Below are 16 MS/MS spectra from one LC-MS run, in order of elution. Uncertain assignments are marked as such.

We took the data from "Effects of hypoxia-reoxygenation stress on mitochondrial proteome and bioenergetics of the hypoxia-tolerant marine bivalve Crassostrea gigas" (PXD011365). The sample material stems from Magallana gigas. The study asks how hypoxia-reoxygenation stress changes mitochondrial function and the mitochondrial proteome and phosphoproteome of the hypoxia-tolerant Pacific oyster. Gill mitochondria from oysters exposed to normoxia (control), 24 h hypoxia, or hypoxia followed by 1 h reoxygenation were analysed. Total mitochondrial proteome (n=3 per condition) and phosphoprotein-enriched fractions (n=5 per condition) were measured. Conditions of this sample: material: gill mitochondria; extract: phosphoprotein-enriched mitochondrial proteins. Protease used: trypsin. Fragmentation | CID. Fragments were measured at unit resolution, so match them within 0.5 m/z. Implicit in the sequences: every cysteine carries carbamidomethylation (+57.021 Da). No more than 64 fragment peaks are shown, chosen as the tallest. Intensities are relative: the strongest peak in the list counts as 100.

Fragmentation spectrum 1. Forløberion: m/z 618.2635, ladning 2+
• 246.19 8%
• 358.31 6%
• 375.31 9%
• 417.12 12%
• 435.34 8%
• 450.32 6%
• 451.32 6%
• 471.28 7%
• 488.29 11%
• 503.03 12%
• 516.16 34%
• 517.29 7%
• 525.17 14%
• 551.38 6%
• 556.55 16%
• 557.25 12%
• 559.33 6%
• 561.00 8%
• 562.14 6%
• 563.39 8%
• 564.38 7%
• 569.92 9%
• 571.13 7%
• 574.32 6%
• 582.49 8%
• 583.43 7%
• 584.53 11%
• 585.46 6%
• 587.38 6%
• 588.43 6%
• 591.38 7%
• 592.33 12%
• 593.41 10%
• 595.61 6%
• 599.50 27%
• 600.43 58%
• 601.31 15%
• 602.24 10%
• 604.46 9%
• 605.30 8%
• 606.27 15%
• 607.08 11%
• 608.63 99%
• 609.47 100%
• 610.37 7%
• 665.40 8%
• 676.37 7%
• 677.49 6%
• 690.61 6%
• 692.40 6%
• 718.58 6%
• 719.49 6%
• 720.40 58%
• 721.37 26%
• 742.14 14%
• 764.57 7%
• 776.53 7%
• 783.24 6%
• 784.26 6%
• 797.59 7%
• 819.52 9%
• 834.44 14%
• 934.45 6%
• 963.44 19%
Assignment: DADDVN[+0.9840]GLCQK
Conf.: very likely
Not ruled out: nothing close
Chemical formula: C48H78N14O22S; Intensity explained: 31%; Source protein: Valacyclovir hydrolase (CGI_10026309, K1PJE1); Location: 106-116
Marked peaks:
- 417.12: b4
- 435.34: y3
- 516.16: b5
- 517.29: b5 13C
- 525.17: y9^2
- 609.47: p-18^2
- 720.40: y6
- 721.37: y6 13C
- 783.24: b8-18
- 819.52: y7
- 934.45: y8

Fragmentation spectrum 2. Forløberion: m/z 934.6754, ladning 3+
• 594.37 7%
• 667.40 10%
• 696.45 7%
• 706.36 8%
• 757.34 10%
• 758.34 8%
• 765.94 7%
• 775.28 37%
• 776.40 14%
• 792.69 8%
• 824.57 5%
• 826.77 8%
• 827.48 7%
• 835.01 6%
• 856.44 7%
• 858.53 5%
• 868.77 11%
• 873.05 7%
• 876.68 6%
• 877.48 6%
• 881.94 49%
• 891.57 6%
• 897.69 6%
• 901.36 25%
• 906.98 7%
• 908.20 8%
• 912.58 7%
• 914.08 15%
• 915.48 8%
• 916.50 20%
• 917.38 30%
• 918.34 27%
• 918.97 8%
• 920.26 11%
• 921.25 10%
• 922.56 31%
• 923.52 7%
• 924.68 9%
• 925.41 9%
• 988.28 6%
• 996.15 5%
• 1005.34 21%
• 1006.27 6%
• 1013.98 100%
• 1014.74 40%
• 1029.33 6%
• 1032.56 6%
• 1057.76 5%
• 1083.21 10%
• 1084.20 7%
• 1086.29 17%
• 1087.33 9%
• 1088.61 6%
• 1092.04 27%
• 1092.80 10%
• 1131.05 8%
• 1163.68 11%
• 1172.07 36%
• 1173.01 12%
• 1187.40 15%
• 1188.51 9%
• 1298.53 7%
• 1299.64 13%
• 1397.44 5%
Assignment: GQCICGVCNCNSGFTGDSCGCSTDK as its M+1 isotope
Conf.: likely
Not ruled out: nothing close
Marked peaks:
- 594.37: y11^2
- 667.40: y6
- 696.45: y13^2
- 757.34: b7-18
- 775.28: b7
- 776.40: b7 13C
- 858.53: b15^2
- 914.08: y8
- 917.38: b8-18
- 1013.98: y18^2
- 1029.33: y9
- 1086.29: y10
- 1087.33: y10 13C
- 1092.04: y20^2
- 1172.07: y21^2
- 1187.40: y11
- 1188.51: y11 13C
- 1299.64: y23-18^2

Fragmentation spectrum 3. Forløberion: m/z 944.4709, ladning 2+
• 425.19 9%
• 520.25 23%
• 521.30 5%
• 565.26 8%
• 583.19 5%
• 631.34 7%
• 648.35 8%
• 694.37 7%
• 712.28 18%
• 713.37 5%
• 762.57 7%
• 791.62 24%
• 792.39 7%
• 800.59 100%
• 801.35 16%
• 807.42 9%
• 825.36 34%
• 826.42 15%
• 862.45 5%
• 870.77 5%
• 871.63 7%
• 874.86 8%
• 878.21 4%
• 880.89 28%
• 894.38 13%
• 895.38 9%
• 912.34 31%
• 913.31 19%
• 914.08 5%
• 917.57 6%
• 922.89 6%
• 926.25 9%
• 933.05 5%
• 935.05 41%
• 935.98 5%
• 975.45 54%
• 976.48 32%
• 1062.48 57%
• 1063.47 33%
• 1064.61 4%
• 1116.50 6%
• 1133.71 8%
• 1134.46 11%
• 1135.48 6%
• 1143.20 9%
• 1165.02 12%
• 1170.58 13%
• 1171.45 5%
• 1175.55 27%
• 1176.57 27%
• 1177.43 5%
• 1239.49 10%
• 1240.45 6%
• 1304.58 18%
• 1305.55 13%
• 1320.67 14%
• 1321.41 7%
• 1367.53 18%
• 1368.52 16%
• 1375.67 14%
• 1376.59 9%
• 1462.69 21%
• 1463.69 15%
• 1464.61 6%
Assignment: TWHSAELSPTEQPLYK as its M+1 isotope
Conf.: near certain
Not ruled out: nothing close
Chemical formula: C86H127N21O27; Intensity explained: 72%
Marked peaks:
- 425.19: b3
- 520.25: y4
- 521.30: y4 13C
- 565.26: b5-18
- 583.19: b5
- 631.34: y5-17
- 648.35: y5
- 694.37: b6-18
- 712.28: b6
- 713.37: b6 13C
- 800.59: y14^2
- 807.42: b7-18
- 825.36: b7
- 826.42: b7 13C
- 894.38: b8-18
- 895.38: b8-18 13C
- 912.34: b8
- 913.31: b8 13C
- 935.05: p-18^2
- 975.45: y8
- 976.48: y8 13C
- 1062.48: y9
- 1063.47: y9 13C
- 1175.55: y10
- 1239.49: b11
- 1240.45: b11 13C
- 1304.58: y11
- 1305.55: y11 13C
- 1367.53: b12
- 1368.52: b12 13C
- 1375.67: y12
- 1376.59: y12 13C
- 1462.69: y13
- 1463.69: y13 13C
- 1464.61: b13

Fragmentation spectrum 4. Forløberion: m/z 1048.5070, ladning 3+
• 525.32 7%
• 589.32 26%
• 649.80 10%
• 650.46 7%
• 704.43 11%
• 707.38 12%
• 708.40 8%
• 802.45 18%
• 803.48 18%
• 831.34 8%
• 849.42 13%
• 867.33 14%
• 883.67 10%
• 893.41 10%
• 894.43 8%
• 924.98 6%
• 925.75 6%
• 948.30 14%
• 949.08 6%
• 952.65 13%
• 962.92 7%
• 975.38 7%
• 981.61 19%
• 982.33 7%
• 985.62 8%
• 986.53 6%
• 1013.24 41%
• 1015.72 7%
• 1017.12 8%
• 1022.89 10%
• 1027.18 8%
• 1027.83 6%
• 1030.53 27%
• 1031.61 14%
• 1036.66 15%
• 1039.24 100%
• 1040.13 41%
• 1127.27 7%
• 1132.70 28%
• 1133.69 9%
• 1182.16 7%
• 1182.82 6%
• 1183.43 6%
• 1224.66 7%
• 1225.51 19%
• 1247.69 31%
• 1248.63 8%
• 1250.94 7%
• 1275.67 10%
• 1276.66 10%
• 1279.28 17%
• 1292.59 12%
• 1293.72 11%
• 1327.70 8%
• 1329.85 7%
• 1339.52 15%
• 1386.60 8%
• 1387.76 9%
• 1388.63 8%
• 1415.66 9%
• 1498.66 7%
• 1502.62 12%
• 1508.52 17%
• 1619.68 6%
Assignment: TVGINTGHVGTSDFTLEDGDRSFAVAQGYK as its M+1 isotope
Conf.: very likely
Not ruled out: nothing close
Chemical formula: C136H208N38O48; Intensity explained: 17%
Marked peaks:
- 649.80: y12^2
- 707.38: y13^2
- 883.67: b26^3 or y8
- 924.98: y26^3
- 952.65: y17^2
- 981.61: y28^3
- 1132.70: y21^2
- 1182.16: y22^2
- 1224.66: y11-17
- 1250.94: y23^2
- 1279.28: y24^2
- 1329.85: y25^2
- 1498.66: b29^2

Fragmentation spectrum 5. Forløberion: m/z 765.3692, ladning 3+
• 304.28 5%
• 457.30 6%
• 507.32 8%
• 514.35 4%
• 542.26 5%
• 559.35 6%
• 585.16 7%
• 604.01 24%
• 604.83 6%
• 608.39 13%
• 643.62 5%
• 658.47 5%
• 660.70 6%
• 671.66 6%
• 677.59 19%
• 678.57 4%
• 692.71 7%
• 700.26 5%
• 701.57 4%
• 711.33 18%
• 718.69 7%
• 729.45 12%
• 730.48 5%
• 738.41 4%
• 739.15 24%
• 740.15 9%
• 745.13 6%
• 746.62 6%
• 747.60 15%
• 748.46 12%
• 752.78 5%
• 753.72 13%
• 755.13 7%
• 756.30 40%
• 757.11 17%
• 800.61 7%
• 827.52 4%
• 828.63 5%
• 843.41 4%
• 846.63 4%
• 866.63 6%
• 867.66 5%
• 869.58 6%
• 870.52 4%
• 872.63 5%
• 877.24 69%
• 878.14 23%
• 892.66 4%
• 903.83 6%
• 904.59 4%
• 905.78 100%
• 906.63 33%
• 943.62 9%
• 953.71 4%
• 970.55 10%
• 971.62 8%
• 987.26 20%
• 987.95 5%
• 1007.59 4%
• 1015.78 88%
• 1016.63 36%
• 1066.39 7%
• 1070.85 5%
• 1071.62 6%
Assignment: unassigned

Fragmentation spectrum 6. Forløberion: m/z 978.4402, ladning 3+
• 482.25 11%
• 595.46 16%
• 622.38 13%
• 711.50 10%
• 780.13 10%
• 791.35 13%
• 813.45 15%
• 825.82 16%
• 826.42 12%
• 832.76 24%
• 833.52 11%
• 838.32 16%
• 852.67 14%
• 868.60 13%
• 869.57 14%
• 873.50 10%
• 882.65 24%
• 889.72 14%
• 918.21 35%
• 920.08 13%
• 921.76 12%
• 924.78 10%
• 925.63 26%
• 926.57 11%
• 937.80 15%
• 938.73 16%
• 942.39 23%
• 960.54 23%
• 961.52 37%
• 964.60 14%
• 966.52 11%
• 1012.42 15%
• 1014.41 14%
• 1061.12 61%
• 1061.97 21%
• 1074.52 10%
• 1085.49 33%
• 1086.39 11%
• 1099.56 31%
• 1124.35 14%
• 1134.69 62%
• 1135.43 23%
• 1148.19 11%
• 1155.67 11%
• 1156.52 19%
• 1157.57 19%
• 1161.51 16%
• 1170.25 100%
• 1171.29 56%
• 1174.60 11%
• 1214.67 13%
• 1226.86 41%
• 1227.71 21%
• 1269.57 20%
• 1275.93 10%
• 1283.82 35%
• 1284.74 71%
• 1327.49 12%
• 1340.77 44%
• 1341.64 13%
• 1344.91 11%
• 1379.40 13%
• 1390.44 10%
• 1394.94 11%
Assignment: GPVLDIAFCPHNDDVIASCSE[+14.0157]DCTVK
Conf.: long shot
Not ruled out: GPVLDIAFCPHND[+14.0157]DVIASCSEDCTVK [long shot]; GPVLDIAFCPHNDD[+14.0157]VIASCSEDCTVK [long shot]
The peaks do not settle the modification site.
Marked peaks under the best match:
- 482.25: b5
- 595.46: b6
- 622.38: y5
- 813.45: b8
- 882.65: b16^2
- 918.21: b17^2
- 961.52: b18^2
- 1012.42: y8
- 1061.12: y18^2
- 1085.49: b20^2
- 1099.56: y9
- 1134.69: y19^2
- 1156.52: b21^2
- 1170.25: y20^2
- 1226.86: y21^2
- 1283.82: y11
- 1340.77: y23^2
- 1344.91: b24^2
- 1390.44: y24^2

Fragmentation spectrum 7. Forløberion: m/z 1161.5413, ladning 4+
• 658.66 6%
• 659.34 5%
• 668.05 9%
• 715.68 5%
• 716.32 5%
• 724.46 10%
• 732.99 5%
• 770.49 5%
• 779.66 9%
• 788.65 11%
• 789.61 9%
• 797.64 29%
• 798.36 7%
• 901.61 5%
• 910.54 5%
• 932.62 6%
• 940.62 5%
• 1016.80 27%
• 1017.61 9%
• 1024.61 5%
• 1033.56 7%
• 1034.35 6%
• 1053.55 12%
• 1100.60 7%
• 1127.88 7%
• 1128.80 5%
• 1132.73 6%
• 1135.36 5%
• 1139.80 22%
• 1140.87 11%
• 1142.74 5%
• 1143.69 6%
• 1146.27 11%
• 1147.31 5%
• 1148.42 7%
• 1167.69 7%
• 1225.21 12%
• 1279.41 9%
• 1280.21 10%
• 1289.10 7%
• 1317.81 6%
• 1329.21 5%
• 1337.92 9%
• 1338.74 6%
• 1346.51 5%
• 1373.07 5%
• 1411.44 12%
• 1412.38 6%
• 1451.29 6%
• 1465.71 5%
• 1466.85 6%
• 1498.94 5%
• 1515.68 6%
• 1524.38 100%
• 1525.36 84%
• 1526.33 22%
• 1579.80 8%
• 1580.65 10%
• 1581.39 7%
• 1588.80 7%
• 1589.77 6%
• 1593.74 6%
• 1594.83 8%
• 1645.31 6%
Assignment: EIFHNEGIHSTSIQPEFVQDPLEEGEENKTNCILECGPDK as its M+3 isotope
Conf.: likely
Not ruled out: EIFHNEGIHSTSIQPEFVQDPLEEGEEN[+0.9840]KTNCILECGPDK as its M+2 isotope [long shot]; EIFHNEGIHSTSIQPEFVQDPLEEGEENKTN[+0.9840]CILECGPDK as its M+2 isotope [long shot]
The 1 Da shift has two readings: isotope or deamidation.
Marked peaks under the best match:
- 797.64: b14^2
- 910.54: b16^2
- 940.62: b8
- 1016.80: y26^3
- 1033.56: b18^2
- 1146.27: b20-18^2 or b30^3
- 1279.41: y22-18^2 or y22-17^2
- 1337.92: y23^2
- 1411.44: y24^2
- 1465.71: b13
- 1524.38: y26^2
- 1593.74: b14
- 1594.83: b28-18^2

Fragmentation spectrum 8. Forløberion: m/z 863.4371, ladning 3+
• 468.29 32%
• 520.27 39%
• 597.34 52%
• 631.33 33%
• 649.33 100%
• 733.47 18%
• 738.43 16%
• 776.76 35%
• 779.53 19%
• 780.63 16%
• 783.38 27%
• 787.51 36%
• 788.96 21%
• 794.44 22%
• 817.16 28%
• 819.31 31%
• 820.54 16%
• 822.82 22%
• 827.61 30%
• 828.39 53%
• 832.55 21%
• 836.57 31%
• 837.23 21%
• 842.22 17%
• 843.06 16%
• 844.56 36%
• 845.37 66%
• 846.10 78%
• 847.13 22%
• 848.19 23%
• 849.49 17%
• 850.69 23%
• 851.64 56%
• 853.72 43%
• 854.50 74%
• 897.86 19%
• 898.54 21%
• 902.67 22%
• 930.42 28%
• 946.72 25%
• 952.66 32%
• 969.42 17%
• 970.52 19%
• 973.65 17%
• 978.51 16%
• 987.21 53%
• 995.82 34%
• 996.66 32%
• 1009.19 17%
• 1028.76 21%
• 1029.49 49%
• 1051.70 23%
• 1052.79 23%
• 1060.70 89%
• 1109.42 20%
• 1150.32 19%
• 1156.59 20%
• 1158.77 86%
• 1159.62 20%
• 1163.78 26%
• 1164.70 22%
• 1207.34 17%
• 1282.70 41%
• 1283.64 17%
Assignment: AVDRDSGVNGEIVYTIDSVEPVPR as its M+1 isotope
Conf.: very likely
Not ruled out: nothing close
Chemical formula: C111H179N31O40; Intensity explained: 26%
Marked peaks:
- 468.29: y4
- 597.34: y5
- 738.43: b14^2
- 783.38: y7
- 788.96: b15^2
- 845.37: b16^2
- 898.54: y8
- 946.72: b18^2
- 995.82: b19^2
- 1051.70: b20-18^2
- 1060.70: b20^2
- 1109.42: b21^2
- 1158.77: b22^2
- 1207.34: b23^2

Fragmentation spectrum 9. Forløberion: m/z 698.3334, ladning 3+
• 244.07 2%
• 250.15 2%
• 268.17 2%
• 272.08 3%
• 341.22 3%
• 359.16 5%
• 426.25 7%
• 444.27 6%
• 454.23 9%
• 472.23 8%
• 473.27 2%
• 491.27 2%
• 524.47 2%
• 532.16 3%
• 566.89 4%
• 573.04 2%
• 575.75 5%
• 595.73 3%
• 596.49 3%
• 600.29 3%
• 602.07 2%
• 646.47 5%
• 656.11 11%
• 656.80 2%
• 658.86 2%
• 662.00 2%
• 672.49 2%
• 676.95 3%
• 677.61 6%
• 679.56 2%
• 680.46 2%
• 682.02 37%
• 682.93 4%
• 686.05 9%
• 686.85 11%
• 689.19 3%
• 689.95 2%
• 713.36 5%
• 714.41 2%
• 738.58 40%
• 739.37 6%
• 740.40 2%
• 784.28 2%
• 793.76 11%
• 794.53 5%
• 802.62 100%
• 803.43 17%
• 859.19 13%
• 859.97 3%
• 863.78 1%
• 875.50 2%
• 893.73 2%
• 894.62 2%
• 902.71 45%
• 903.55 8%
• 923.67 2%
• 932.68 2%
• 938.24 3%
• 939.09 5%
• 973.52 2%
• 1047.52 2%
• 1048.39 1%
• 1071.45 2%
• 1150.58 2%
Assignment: no reliable match

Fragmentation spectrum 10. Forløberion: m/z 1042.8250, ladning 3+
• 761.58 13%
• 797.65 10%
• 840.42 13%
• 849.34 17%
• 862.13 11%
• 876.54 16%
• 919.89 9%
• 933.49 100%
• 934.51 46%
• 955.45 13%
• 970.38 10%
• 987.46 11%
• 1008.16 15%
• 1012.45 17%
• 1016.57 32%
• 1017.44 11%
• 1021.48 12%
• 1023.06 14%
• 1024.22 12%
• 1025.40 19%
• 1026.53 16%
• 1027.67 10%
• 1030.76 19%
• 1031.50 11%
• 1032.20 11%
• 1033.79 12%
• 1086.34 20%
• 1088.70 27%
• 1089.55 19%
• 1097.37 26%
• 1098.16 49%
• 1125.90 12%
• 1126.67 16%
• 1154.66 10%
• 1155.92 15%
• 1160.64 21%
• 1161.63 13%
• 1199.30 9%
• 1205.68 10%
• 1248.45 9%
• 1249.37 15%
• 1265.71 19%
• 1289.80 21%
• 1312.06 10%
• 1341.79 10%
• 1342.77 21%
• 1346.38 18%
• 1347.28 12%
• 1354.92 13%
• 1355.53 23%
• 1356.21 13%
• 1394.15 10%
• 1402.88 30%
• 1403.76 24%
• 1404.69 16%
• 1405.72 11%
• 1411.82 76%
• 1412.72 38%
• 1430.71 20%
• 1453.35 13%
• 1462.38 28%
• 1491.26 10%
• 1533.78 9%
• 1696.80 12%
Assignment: GVDGFHVQN[+0.9840]AQYLYEDENLGDETLITGK
Conf.: likely
Not ruled out: GVDGFHVQ[+0.9840]NAQYLYEDENLGDETLITGK [long shot]
The peaks do not settle the modification site.
Marked peaks under the best match:
- 761.58: y7
- 797.65: b14^2
- 840.42: b8
- 862.13: b15^2
- 876.54: y8
- 933.49: y9
- 934.51: y9 13C
- 955.45: b9
- 1088.70: b19-18^2
- 1154.66: b11
- 1160.64: y11
- 1161.63: y11 13C
- 1289.80: y12 or b23-18^2
- 1404.69: y13
- 1405.72: y13 13C
- 1411.82: b25^2
- 1430.71: b13
- 1453.35: b26-18^2
- 1462.38: b26^2
- 1533.78: y14
- 1696.80: y15

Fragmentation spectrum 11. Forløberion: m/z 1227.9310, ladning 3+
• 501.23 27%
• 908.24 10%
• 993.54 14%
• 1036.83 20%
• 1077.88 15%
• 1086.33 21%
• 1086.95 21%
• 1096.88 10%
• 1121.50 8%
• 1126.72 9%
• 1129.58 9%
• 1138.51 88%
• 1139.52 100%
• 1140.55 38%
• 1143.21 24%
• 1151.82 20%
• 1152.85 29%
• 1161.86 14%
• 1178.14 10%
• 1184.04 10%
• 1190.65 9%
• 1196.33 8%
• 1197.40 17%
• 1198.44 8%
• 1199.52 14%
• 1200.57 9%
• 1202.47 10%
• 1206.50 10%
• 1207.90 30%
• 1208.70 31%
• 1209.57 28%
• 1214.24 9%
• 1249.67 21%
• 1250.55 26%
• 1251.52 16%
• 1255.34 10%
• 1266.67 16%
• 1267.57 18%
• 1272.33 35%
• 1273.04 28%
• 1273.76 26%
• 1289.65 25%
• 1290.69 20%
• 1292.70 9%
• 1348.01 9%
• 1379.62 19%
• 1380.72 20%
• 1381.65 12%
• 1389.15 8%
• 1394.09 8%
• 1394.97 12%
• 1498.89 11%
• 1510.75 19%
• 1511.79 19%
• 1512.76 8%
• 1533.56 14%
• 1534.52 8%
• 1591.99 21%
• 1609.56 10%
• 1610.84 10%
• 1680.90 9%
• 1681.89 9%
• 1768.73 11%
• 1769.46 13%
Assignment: YCVRPNSGIIEPNQSVSVAVMLQPFDYDPQEK as its M+1 isotope
Conf.: likely
Not ruled out: YCVRPN[+0.9840]SGIIEPNQSVSVAVMLQPFDYDPQEK [long shot]
The 1 Da shift has two readings: isotope or deamidation.
Marked peaks under the best match:
- 501.23: y4
- 908.24: b16^2
- 1036.83: b19^2
- 1086.33: b20^2
- 1121.50: y9-17
- 1138.51: y9
- 1139.52: y20-18^2 or y20-17^2
- 1151.82: b21^2
- 1266.67: y10
- 1272.33: b23^2
- 1289.65: b11
- 1290.69: b11 13C
- 1379.62: y11
- 1380.72: y11 13C
- 1510.75: y12
- 1511.79: y12 13C
- 1533.56: b27^2
- 1610.84: b14-18
- 1680.90: y14
- 1681.89: y14 13C

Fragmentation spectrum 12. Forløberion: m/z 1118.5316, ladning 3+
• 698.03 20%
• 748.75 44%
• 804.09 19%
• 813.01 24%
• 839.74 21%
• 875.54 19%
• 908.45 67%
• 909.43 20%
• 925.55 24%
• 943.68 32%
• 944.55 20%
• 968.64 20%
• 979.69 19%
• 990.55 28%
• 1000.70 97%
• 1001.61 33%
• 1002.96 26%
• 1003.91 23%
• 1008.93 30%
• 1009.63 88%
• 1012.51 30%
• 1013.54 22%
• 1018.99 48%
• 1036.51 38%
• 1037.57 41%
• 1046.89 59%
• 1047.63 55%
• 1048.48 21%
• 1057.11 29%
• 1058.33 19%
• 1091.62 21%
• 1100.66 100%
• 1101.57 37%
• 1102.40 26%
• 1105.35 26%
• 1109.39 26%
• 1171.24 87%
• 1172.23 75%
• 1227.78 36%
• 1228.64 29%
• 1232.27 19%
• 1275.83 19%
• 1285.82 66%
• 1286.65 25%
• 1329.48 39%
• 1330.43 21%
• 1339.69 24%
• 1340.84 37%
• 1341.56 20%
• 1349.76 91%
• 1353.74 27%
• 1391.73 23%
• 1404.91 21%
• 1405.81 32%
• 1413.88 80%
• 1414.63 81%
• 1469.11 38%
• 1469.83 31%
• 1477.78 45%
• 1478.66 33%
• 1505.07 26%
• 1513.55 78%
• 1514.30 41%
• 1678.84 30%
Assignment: DVIAQEQDINNINNFETSGDVSEVIDSMKK as its M+1 isotope
Conf.: long shot
Not ruled out: DVIAQEQDINNIN[+0.9840]NFETSGDVSEVIDSMKK [long shot]; DVIAQEQDINN[+0.9840]INNFETSGDVSEVIDSMKK [long shot]; DVIAQEQDIN[+0.9840]NINNFETSGDVSEVIDSMKK [long shot]
The 1 Da shift has two readings: isotope or deamidation.
Marked peaks under the best match:
- 698.03: y13^2
- 804.09: y15-18^2
- 813.01: y15^2
- 943.68: y17^2
- 1000.70: y18^2
- 1012.51: b9
- 1013.54: b9 13C
- 1036.51: y9
- 1046.89: y28^3
- 1057.11: y19^2
- 1100.66: b20-18^2
- 1109.39: b20^2 or b10-17
- 1171.24: y21^2
- 1227.78: y22^2
- 1353.74: b12
- 1413.88: y25^2
- 1477.78: y26^2
- 1513.55: y27^2

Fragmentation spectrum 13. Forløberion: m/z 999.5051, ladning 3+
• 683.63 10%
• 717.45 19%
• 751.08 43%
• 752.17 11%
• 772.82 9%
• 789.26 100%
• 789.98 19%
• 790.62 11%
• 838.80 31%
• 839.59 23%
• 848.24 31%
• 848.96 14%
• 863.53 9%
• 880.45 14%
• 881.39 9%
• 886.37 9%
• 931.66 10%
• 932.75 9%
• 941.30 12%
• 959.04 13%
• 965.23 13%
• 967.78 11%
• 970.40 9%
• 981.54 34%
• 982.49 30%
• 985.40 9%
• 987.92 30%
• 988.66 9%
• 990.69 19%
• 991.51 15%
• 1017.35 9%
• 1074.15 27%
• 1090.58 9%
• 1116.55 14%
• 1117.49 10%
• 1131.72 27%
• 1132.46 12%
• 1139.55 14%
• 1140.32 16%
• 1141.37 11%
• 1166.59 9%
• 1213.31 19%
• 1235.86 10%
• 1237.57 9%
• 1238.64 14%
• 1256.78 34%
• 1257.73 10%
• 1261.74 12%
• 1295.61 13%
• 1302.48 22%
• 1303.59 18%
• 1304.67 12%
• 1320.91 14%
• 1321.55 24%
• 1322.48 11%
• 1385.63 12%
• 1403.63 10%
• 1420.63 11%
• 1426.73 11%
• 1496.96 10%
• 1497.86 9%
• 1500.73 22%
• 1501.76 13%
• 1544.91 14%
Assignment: GANLESFMDGN[+0.9840]ALVPNPILKPIEEGNQK
Conf.: likely
Not ruled out: nothing close
Marked peaks:
- 683.63: y12^2
- 789.26: y14^2
- 838.80: y15^2
- 965.23: b9
- 987.92: y18^2
- 1074.15: y20^2
- 1090.58: b21^2
- 1139.55: y21^2
- 1213.31: y22^2
- 1256.78: y23^2
- 1321.55: b13
- 1322.48: b13 13C
- 1420.63: b14

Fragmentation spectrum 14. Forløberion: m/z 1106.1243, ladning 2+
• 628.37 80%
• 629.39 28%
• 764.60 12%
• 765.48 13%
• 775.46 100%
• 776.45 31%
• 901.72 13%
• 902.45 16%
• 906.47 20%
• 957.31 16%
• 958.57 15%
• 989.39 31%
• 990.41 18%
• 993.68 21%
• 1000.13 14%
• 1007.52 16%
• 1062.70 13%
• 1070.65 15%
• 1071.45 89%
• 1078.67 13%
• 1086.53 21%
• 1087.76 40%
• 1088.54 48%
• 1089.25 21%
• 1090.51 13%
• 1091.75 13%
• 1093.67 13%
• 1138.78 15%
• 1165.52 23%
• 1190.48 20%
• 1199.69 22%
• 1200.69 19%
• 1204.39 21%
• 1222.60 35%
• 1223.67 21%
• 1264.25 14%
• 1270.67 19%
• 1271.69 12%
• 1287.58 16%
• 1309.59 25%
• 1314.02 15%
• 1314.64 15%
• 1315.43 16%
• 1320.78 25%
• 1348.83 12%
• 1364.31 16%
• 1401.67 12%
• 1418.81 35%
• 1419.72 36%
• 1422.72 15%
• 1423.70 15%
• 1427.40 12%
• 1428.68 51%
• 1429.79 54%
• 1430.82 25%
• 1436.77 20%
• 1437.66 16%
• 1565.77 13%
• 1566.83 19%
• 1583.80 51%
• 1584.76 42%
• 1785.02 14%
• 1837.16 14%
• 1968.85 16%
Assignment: unassigned

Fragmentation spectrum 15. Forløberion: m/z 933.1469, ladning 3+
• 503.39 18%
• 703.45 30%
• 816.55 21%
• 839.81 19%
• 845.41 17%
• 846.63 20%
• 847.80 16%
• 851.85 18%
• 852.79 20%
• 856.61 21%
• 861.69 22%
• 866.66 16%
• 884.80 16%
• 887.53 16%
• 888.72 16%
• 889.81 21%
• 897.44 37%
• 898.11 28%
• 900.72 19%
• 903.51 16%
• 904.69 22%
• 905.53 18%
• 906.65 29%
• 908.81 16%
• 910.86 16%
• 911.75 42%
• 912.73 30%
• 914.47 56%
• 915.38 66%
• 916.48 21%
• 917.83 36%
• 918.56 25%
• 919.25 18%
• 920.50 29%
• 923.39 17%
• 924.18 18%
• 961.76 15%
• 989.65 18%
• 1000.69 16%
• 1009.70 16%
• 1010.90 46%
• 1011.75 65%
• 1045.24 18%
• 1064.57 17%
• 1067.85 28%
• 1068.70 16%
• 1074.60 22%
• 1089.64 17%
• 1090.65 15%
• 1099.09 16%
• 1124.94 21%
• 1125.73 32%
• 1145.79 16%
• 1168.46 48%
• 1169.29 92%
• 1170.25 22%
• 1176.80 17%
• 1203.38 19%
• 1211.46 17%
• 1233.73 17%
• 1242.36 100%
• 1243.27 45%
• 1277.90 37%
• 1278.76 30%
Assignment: AGLAM[+15.9949]SDISVFEFHEAFAGQILANLK as its M+2 isotope
Conf.: very likely
Not ruled out: nothing close
Chemical formula: C127H195N31O38S; Intensity explained: 23%
Marked peaks:
- 856.61: y8
- 861.69: b16^2
- 917.83: y16^2
- 1010.90: y18^2
- 1067.85: y19^2
- 1074.60: y10
- 1124.94: y20^2
- 1145.79: y11
- 1168.46: y21^2
- 1242.36: y22^2
- 1277.90: y23^2

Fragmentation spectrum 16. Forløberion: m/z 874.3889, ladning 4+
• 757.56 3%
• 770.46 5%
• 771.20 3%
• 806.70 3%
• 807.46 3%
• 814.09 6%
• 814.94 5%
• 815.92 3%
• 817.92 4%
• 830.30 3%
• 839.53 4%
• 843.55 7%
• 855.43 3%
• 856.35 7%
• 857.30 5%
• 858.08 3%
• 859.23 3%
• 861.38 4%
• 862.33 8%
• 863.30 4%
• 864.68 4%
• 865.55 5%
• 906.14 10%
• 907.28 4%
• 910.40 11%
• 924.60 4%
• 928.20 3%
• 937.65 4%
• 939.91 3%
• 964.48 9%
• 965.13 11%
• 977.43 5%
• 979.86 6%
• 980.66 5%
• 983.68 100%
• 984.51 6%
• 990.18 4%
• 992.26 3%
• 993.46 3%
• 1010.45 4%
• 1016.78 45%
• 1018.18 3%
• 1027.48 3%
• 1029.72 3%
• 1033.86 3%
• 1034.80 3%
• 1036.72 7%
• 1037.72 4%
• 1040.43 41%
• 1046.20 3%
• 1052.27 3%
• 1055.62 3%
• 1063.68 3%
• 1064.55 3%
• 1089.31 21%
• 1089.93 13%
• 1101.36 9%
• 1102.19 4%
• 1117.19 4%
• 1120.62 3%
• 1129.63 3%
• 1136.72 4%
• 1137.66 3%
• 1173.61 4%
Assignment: NNFAVGYEASDFTIHTNVNDGAEYCGSIYHK as its M+1 isotope
Conf.: long shot
Not ruled out: N[+0.9840]NFAVGYEASDFTIHTNVNDGAEYCGSIYHK [long shot]
Marked peaks under the best match:
- 910.40: y24^3
- 964.48: y25^3
- 1016.78: y27^3
- 1027.48: y8
- 1040.43: y28^3
- 1089.31: y29^3
- 1089.93: y19^2